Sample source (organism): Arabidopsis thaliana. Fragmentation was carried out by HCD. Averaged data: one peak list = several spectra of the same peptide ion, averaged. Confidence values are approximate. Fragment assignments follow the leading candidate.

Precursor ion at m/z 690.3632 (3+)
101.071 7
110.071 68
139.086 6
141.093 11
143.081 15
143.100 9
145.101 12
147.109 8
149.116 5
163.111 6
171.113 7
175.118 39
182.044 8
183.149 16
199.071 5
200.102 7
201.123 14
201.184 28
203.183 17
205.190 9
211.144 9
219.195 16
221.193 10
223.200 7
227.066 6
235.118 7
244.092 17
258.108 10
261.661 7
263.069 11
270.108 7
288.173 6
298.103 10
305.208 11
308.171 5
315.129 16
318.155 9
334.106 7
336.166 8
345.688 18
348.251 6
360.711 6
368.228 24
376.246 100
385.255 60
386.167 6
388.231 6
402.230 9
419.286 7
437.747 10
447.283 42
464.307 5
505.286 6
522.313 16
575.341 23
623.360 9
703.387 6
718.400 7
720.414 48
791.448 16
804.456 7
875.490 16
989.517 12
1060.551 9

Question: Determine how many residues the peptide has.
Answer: 17 residues.

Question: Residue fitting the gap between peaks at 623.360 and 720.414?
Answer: The separation is 97.054, consistent with proline (P) at residue mass 97.053.

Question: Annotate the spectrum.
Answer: 175.118 [y1 +R] | 385.255 [y3 +PI] | 522.313 [y4 +H] | 261.661 [y4++] | 623.360 [y5 +T] | 720.414 [y6 +P] | 360.711 [y6++] | 791.448 [y7 +A] | 376.246 [b1 +[+304.2054]-A] | 447.283 [b2 +A] | 575.341 [b3 +Q] | 368.228 [y3-NH3] | 505.286 [y4-NH3] | 703.387 [y6-NH3] | 989.517 [y9-CH4SO] | 1060.551 [y10-CH4SO] | 348.251 [a1] | 419.286 [a2] | 143.081 [int. AA] | 183.149 [int. PI-CO] | 200.102 [int. AQ] | 211.144 [int. PI] | 235.118 [int. HP] | 244.092 [int. QD] | 258.108 [int. AAD] | 263.069 [int. DM[+15.9949]] | 315.129 [int. AQD] | 318.155 [int. PTH-H2O] | 334.106 [int. ADM[+15.9949]] | 336.166 [int. PTH] | 101.071 [Q immonium] | 110.071 [H immonium] | 305.208 [intact tag]

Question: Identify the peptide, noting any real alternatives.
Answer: {"[+304.2054]-AAQDIAAADM[+15.9949]APTHPIR": "confident, 99%"}

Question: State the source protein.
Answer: 14-3-3-like protein G-BOX factor 14 lambda (GRF6, P48349), residues 160 to 176.

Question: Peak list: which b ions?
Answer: b1, b2 and b3.

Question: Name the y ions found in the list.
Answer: y1, y3, y4, y5, y6 and y7.

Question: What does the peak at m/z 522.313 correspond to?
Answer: m/z: 522.313 | Ion: y4 | Description: the last 4 residues (HPIR), charge 1+